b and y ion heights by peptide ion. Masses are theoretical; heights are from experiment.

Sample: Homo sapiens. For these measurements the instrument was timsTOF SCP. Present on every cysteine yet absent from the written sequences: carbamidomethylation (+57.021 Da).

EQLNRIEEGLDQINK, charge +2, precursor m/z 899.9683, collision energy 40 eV
[
502.298 100 y4
754.421 39 b6
787.431 54 y7
883.463 43 b7
916.473 43 y8
1012.506 55 b8
1045.516 69 y9
1297.638 32 b11
]

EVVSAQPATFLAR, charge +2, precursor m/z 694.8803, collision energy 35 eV
[
229.118 48 b2
328.187 56 b3
415.219 26 b4
486.256 58 b5
506.309 34 y4
607.356 27 y5
614.314 38 b6
678.393 33 y6
775.446 100 y7
782.404 24 b8
903.505 68 y8
974.542 38 y9
1061.574 73 y10
1160.642 15 y11
]

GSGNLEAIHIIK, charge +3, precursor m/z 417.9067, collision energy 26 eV
[
260.197 62 y2
347.734 91 y6²⁺
373.281 81 y3
412.255 64 y7²⁺
429.209 50 b5
440.220 82 b9²⁺
468.797 81 y8²⁺
510.340 63 y4
525.819 98 y9²⁺
623.424 66 y5
694.461 100 y6
823.504 82 y7
879.432 57 b9
936.588 53 y8
]

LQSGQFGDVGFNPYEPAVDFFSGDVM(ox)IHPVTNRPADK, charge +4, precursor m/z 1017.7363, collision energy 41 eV
[
386.203 63 b4
499.275 94 y9²⁺
514.262 100 b5
718.352 79 b7
833.379 30 b8
833.422 69 y15²⁺
989.469 38 b10
1136.537 43 b11
1166.573 50 y21²⁺
1215.099 6 y22²⁺
]

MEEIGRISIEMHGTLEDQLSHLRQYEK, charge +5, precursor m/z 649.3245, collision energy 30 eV
[
261.090 82 b2
390.133 70 b3
723.378 60 y5
773.386 79 y12²⁺
1029.540 71 b9
1107.534 100 y18²⁺
1135.543 74 b20²⁺
1158.582 31 b10
]

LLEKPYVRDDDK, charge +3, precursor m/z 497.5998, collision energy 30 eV
[
262.140 28 y2
356.218 28 b3
377.167 62 y3
504.243 100 y8²⁺
568.291 44 y9²⁺
615.330 44 b10²⁺
632.812 24 y10²⁺
648.295 44 y5
672.843 36 b11²⁺
689.354 52 y11²⁺
744.429 26 b6
747.363 11 y6
910.427 14 y7
1007.479 76 y8
]

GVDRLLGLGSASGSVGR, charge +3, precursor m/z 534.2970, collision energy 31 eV
[
232.140 66 y2
428.225 41 b4
475.262 59 y5
541.309 48 b5
562.294 83 y6
633.331 100 y7
654.393 29 b6
711.415 21 b7
720.363 93 y8
722.897 96 y15²⁺
777.385 85 y9
824.499 65 b8
881.520 41 b9
968.552 27 b10
]

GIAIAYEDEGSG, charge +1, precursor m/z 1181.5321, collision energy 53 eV
[
355.234 59 b4
426.271 92 b5
464.162 99 y5
589.334 63 b6
593.205 23 y6
718.377 45 b7
756.268 100 y7
827.305 93 y8
833.404 34 b8
940.389 38 y9
962.447 62 b9
1011.427 76 y10
1019.468 49 b10
1106.500 38 b11
]

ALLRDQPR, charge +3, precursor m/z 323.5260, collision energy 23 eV
[
272.172 32 y2
336.183 15 y5²⁺
392.725 100 y6²⁺
400.230 27 y3
449.267 60 y7²⁺
515.257 17 y4
569.341 27 b5
697.399 18 b6
]

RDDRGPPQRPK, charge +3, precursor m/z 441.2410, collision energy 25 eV
[
244.166 52 y2
272.135 75 b2
300.646 99 b5²⁺
349.172 57 b6²⁺
387.162 51 b3
461.728 88 b8²⁺
468.280 60 y8²⁺
525.794 84 y9²⁺
528.325 41 y4
539.779 95 b9²⁺
543.263 73 b4
583.307 100 y10²⁺
588.305 48 b10²⁺
600.285 59 b5
625.378 40 y5
722.431 41 y6
779.452 28 y7
922.449 27 b8
]

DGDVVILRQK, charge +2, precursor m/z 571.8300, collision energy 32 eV
[
288.083 68 b3
387.151 100 b4
431.272 42 y3
486.219 50 b5
544.357 15 y4
657.441 50 y5
756.509 40 y6
855.577 31 y7
868.489 29 b8
]

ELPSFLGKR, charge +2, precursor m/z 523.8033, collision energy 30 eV
[
243.134 37 b2
303.214 46 y2
360.235 48 y3
473.319 49 y4
620.388 20 y5
707.420 100 y6
804.473 36 y7
]